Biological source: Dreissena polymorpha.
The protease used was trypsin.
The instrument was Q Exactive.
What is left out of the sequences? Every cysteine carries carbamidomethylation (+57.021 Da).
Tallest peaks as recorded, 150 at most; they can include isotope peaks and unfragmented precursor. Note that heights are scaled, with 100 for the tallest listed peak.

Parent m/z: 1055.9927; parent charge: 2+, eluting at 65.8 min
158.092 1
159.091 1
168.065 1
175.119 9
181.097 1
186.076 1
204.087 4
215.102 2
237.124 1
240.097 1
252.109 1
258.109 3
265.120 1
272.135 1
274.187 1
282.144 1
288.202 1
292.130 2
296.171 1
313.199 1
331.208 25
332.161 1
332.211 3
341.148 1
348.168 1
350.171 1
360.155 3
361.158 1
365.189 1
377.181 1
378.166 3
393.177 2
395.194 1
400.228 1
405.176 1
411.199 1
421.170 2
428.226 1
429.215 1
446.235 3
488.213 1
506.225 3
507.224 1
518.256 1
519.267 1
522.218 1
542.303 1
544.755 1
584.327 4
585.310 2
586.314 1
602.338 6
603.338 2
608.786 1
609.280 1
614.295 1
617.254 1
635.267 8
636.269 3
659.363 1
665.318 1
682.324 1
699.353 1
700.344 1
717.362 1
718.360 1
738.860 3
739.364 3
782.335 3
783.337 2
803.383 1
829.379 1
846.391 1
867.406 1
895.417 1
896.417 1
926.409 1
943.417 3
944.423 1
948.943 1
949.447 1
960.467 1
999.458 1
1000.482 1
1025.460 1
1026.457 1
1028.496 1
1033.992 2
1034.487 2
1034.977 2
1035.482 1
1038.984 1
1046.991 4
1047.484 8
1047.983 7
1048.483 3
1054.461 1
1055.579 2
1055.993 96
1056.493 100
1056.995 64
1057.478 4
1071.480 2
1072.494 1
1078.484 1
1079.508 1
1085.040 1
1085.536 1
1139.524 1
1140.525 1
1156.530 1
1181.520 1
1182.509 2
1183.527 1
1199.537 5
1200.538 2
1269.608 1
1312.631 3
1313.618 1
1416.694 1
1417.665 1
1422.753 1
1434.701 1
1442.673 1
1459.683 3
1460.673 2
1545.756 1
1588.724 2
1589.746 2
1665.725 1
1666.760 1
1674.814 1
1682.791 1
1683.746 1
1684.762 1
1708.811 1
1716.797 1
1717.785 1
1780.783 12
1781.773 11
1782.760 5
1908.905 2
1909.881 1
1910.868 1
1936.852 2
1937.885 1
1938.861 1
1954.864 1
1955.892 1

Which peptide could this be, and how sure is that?
[+42.0106]-ATYQEFIQQNEDRDGVR 99%

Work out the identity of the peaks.
prec++ isotope: 1056.493
prec++: 1055.993
prec++ 2nd isotope: 1056.995
y(3): 331.208
b(14): 1780.783
b(14) isotope: 1781.773
y(1): 175.119
prec-NH3++: 1047.484
b(5): 635.267
prec-NH3++ isotope: 1047.983
y(5): 602.338
y(10)-NH3: 1199.537
prec-H2O++: 1046.991
y(5)-H2O: 584.327
b(6): 782.335
b(3): 378.166
b(3)-H2O: 360.155
internal QE: 258.109
prec-NH3++ 2nd isotope: 1048.483
y(12)++ isotope: 739.364
y(12)-NH3: 1459.683
y(4): 446.235
y(3) isotope: 332.211
y(12)++: 738.860
y(11)-NH3: 1312.631
b(4): 506.225
b(5) isotope: 636.269
y(8)-NH3: 943.417
internal YQ: 292.130
y(10)-NH3 isotope: 1200.538
y(5)-NH3: 585.310
y(13)-NH3: 1588.724
y(9)-NH3: 1071.480
b(6) isotope: 783.337
b(16): 1936.852
b(2): 215.102
internal YQE: 421.170
internal TYQ: 393.177
y(5) isotope: 603.338
y(1)-NH3: 158.092
b(7): 895.417
y(6): 717.362
internal TYQE: 522.218
internal QEF: 405.176
a(3): 350.171
internal TY-CO: 237.124
y(15)++: 948.943
y(4)-H2O: 428.226
y(10)++: 608.786
y(8)-NH3 isotope: 944.423
y(14)-NH3: 1716.797
y(13)++: 803.383
y(14)++: 867.406
y(6)-H2O: 699.353
y(15)++ isotope: 949.447
b(7) isotope: 896.417
b(4)-H2O: 488.213
y(2): 274.187
b(3)-H2O isotope: 361.158
y(7)-NH3: 829.379
b(5)-H2O: 617.254
y(16)++: 999.458
y(9)++: 544.755
y(5)-NH3 isotope: 586.314
internal QEFI: 518.256
internal QE-H2O: 240.097
y(6) isotope: 718.360
internal DR: 272.135
internal TY: 265.120
b(4) isotope: 507.224
y(3)-H2O: 313.199

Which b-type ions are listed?
b2, b3, b4, b5, b6, b7, b14 and b16.

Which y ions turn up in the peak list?
y1, y2, y3, y4, y5, y6, y9, y10, y12, y13, y14, y15 and y16.

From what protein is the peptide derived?
Protein transport protein SEC23 (DPMN_096295, A0A9D4L8G5), residues 2 to 18.

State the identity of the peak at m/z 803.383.
At m/z 803.383: y(13)++, corresponding to the last 13 residues (EFIQQNEDRDGVR), charge 2+.